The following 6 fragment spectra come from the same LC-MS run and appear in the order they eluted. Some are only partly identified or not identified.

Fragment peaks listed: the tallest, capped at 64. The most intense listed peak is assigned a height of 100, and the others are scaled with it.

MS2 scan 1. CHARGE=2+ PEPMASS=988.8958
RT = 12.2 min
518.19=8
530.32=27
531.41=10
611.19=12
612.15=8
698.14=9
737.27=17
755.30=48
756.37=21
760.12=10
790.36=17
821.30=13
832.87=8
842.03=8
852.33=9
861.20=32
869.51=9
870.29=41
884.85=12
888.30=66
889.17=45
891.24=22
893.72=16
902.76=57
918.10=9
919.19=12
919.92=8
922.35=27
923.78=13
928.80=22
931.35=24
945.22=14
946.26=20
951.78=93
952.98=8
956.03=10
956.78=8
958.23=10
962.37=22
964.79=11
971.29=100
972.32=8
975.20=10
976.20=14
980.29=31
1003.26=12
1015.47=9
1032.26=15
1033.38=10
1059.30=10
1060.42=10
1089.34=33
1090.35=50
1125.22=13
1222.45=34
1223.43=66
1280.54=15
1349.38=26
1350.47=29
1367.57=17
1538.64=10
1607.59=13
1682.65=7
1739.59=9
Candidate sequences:
1. (+229.16)-SSGS(+79.97)PYGGGYGSGGGSGGYG [0.75]
2. (+229.16)-SS(+79.97)GSPYGGGYGSGGGSGGYG [0.10]
The site of the modification is ambiguous.
Source protein: Heterogeneous nuclear ribonucleoprotein A3 (HNRNPA3, P51991)
Assignments for the first candidate: 611.19 [y8], 698.14 [y9], 755.30 [y10], 975.20 [y12], 1032.26 [y13], 1089.34 [y14], 1349.38 [y16], 888.30 [b6], 945.22 [b7], 1059.30 [b9], 1222.45 [b10], 737.27 [y10-H2O], 790.36 [b6-H3PO4], 870.29 [b6-H2O], 980.29 [parent-H2O^2+], 756.37 [y10 iso1], 889.17 [b6 iso1], 1033.38 [y13 iso1]

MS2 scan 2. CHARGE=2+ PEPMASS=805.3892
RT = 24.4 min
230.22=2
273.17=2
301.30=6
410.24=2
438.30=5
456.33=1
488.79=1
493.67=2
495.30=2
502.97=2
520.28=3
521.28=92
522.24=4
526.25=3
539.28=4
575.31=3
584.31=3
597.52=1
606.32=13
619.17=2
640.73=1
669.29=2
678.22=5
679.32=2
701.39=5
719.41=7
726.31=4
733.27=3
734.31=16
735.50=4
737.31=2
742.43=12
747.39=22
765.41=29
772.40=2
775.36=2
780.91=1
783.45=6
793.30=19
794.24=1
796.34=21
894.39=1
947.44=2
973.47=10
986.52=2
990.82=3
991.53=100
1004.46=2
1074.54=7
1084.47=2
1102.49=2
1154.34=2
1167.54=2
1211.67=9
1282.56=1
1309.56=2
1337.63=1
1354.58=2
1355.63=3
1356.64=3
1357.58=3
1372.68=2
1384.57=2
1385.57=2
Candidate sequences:
1. (+229.16)-AHT(+79.97)PTPGIYMGR [0.80]
2. (+229.16)-AHTPT(+79.97)PGIYMGR [0.15]
The site of the modification is ambiguous.
Source protein: Transformer-2 protein homolog alpha (TRA2A, Q13595)
Assignments for the first candidate: 526.25 [y4], 793.30 [y7], 991.53 [y9], 301.30 [b1], 438.30 [b2], 775.36 [y7-H2O], 973.47 [y9-H2O], 1074.54 [y10-H3PO4], 1211.67 [y11-H3PO4], 606.32 [y11-H3PO4^2+], 521.28 [b3-H3PO4], 719.41 [b5-H3PO4], 986.52 [b8-H3PO4], 575.31 [b9-H3PO4^2+], 1337.63 [b11-H3PO4], 796.34 [parent-H2O^2+], 522.24 [b3-H3PO4 iso1], 794.24 [y7 iso1]

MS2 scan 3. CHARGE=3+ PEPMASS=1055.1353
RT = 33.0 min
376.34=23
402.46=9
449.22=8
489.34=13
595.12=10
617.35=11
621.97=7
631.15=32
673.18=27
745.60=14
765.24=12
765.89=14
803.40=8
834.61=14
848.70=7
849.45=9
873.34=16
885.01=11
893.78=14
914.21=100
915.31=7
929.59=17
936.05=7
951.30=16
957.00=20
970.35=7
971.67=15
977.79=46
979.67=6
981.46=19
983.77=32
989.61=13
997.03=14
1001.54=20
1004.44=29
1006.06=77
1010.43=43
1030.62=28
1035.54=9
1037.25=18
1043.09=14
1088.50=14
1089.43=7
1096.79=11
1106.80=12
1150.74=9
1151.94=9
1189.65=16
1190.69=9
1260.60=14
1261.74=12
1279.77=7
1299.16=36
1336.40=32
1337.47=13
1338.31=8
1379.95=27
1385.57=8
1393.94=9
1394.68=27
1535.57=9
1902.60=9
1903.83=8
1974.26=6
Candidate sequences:
1. (+229.16)-MAEESSSSSS(+79.97)SSS(+79.97)PTAATSQQQQLK(+229.16) as its M+1 isotope [0.15]
2. (+229.16)-MAEESSSSS(+79.97)SSSS(+79.97)PTAATSQQQQLK(+229.16) as its M+1 isotope [0.10]
3. (+229.16)-MAEESSSS(+79.97)SSSSS(+79.97)PTAATSQQQQLK(+229.16) as its M+1 isotope [0.10]
4. (+229.16)-MAEESSSSSSS(+79.97)SS(+79.97)PTAATSQQQQLK(+229.16) as its M+1 isotope [0.05]
The site of the modification is ambiguous.
Assignments for the first candidate: 376.34 [y1], 489.34 [y2], 617.35 [y3], 745.60 [y4], 873.34 [y5], 1001.54 [y6], 1088.50 [y7], 1189.65 [y8], 1260.60 [y9], 631.15 [y9^2+], 765.89 [y12^2+], 848.70 [y13^2+], 936.05 [y15^2+], 1106.80 [y18^2+], 951.30 [b7], 1902.60 [b16], 1393.94 [b24^2+], 621.97 [y9-H2O^2+], 970.35 [y16-H3PO4^2+], 1535.57 [b13-H3PO4], 1096.79 [b20-H3PO4^2+], 1010.43 [y16-H2O^2+ or a8], 1089.43 [y7 iso1], 1190.69 [y8 iso1], 1261.74 [y9 iso1]

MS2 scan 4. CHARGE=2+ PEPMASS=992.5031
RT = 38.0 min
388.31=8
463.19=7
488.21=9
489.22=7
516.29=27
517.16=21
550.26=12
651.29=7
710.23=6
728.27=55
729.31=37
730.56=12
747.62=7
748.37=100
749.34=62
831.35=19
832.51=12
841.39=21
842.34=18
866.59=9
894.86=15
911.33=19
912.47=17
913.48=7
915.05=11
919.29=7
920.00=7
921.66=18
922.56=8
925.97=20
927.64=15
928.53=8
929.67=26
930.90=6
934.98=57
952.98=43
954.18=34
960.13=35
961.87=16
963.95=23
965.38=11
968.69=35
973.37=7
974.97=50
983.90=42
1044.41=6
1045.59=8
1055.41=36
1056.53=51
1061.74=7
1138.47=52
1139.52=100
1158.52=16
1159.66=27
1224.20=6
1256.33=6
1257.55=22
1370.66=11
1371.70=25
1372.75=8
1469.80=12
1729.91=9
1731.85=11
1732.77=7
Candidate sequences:
1. (+229.16)-ASQPDLVDT(+79.97)PTSSK(+229.16) [0.98]
PTMs: a TMT 6/10/11-plex tag on the N-terminus, phosphorylation on T9 and a TMT 6/10/11-plex tag on K14
Molecular formula: C76[13C]8H141N18[15N]2O32P
Calculated monoisotopic mass: 1982.9967 Da
Backbone bonds with an ion: 11 of 13
Source protein: Proliferation marker protein Ki-67 (MKI67, P46013)
Stretches of unproven order: A1-S2, S13-K14
Assignments: 463.19 [y2], 550.26 [y3], 651.29 [y4], 748.37 [y5], 929.67 [y6], 1044.41 [y7], 1256.33 [y9], 1371.70 [y10], 388.31 [b2], 516.29 [b3], 728.27 [b5], 841.39 [b6], 1055.41 [b8], 831.35 [y6-H3PO4], 911.33 [y6-H2O], 1045.59 [y8-H3PO4], 1158.52 [y9-H3PO4], 1370.66 [y11-H3PO4], 710.23 [b5-H2O], 1138.47 [b9-H3PO4], 488.21 [a3], 983.90 [parent-H2O^2+], 749.34 [y5 iso1], 832.51 [y6-H3PO4 iso1], 1372.75 [y10 iso1]

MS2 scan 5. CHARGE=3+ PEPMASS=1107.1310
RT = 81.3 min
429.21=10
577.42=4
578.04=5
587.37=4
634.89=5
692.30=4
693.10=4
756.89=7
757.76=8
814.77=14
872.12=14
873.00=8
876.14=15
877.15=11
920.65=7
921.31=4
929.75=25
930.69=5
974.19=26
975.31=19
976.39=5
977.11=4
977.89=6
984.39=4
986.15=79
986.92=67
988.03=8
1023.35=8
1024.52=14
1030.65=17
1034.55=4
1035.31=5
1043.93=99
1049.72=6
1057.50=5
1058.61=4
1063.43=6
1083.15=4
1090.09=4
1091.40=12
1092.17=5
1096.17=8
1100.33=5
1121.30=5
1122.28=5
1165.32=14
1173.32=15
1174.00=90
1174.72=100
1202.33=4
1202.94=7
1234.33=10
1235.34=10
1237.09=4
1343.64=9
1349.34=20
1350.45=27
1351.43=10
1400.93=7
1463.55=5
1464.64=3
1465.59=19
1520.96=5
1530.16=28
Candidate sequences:
1. (+229.16)-K(+229.16)PATPAEDDEDDDIDLFGS(+79.97)DNEEED [0.99]
PTMs: a TMT 6/10/11-plex tag on the N-terminus, a TMT 6/10/11-plex tag on K1 and phosphorylation on S19
Molecular formula: C129[13C]8H206N29[15N]2O62P
Calculated monoisotopic mass: 3318.3866 Da
Backbone bonds with an ion: 14 of 24
Source protein: Elongation factor 1-delta (EEF1D, P29692)
Peptide ends: one end was not made by the enzyme
Stretches of unproven order: P2-T4, P5-A6, S19-D25
Assignments: 974.19 [y8], 1121.30 [y9], 1234.33 [y10], 1349.34 [y11], 587.37 [b1], 429.21 [b4^2+], 1024.52 [b6], 577.42 [b7^2+], 692.30 [b9^2+], 756.89 [b10^2+], 814.77 [b11^2+], 872.12 [b12^2+], 929.75 [b13^2+], 986.15 [b14^2+], 1043.93 [b15^2+], 1174.00 [b17^2+], 1202.33 [b18^2+], 876.14 [y8-H3PO4], 1023.35 [y9-H3PO4], 1091.40 [b16-H2O^2+ or b16-NH3^2+], 877.15 [y8-H3PO4 iso1], 975.31 [y8 iso1]

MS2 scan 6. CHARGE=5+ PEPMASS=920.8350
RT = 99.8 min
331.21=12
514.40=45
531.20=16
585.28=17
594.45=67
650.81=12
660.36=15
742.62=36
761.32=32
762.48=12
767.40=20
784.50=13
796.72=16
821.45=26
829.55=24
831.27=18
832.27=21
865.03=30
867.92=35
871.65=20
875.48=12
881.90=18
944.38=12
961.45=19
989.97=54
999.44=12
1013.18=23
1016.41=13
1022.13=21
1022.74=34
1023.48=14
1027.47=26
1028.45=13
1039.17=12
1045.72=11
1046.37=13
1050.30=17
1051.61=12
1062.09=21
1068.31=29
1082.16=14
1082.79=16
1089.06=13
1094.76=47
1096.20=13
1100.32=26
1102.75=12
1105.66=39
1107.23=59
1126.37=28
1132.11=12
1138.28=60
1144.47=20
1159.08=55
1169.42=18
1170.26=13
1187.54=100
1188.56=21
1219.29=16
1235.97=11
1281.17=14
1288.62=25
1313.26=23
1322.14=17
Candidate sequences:
1. (+229.16)-AAPPPPALTPDS(+79.97)QTVDSSC(+57.02)K(+229.16)T(+79.97)PEVSFLPEEATEEAGVR as its M+1 isotope [0.10]
2. (+229.16)-AAPPPPALTPDSQTVDS(+79.97)SC(+57.02)K(+229.16)T(+79.97)PEVSFLPEEATEEAGVR as its M+1 isotope [0.10]
3. (+229.16)-AAPPPPALTPDSQTVDSS(+79.97)C(+57.02)K(+229.16)T(+79.97)PEVSFLPEEATEEAGVR as its M+1 isotope [0.10]
4. (+229.16)-AAPPPPALTPDSQTVDSSC(+57.02)K(+229.16)T(+79.97)PEVS(+79.97)FLPEEATEEAGVR as its M+1 isotope [0.05]
The site of the modification is ambiguous.
Assignments for the first candidate: 331.21 [y3], 531.20 [y5], 660.36 [y6], 761.32 [y7], 832.27 [y8], 961.45 [y9], 1187.54 [y11], 594.45 [y11^2+], 650.81 [y12^2+], 1045.72 [b9], 762.48 [y7 iso1], 1188.56 [y11 iso1]

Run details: The biological material was derived from Homo sapiens. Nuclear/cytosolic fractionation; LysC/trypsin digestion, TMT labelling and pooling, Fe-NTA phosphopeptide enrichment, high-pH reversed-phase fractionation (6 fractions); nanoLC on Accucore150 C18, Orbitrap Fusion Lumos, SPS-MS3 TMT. Conditions of this sample: strain: HEK293T; material: cells; extract: phosphopeptide enrichment (Fe-NTA); fraction: 4. Digested with trypsin. Acquired on Orbitrap Fusion Lumos with CID. Expect fragment mass errors of up to 0.5 m/z.